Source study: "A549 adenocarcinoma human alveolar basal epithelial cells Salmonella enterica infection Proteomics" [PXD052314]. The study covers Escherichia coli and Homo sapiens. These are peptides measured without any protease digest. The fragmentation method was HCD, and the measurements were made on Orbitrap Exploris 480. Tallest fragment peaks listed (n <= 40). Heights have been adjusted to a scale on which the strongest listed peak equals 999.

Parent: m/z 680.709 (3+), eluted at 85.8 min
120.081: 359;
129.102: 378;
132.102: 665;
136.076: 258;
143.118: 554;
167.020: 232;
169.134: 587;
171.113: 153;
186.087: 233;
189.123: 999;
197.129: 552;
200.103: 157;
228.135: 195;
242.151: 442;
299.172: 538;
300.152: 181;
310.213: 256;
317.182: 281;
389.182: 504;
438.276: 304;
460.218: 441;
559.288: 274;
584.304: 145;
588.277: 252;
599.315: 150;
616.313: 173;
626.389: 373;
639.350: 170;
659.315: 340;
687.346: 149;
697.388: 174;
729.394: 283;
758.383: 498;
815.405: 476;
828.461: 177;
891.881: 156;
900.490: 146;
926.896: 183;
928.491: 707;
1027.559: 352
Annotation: 132.102 (y1+ +L), 189.123 (y2+ +G), 317.182 (y3+ +Q), 626.389 (y6+ +PVL), 200.103 (b3+ +AGA), 460.218 (b5+ +PY), 588.277 (b6+ +Q), 659.315 (b7+ +A), 758.383 (b8+ +V), 815.405 (b9+ +G), 928.491 (b10+ +L), 1027.559 (b11+ +V), 171.113 (y2-H2O+), 299.172 (y3-H2O+), 300.152 (y3-NH3+), 900.490 (a10+), 169.134 (internal PV-CO), 186.087 (internal QG), 197.129 (internal PV), 228.135 (internal VQ), 242.151 (internal LQ), 310.213 (internal PVL), 389.182 (internal PYQ), 559.288 (internal PYQAV), 616.313 (internal PYQAVG), 136.076 (imm Y)
Peptide call: AGAPYQAVGLVQGTTPVLQGL (prob. 0.99)
PTMs: none
Formula: C92H150N24O28
Calculated mass: 2039.1051 Da
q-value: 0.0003
Protein: D-3-phosphoglycerate dehydrogenase (PHGDH, O43175)
Order not fixed by the main ion series: A1-A3, P4-Y5, Q12-T15, P16-L18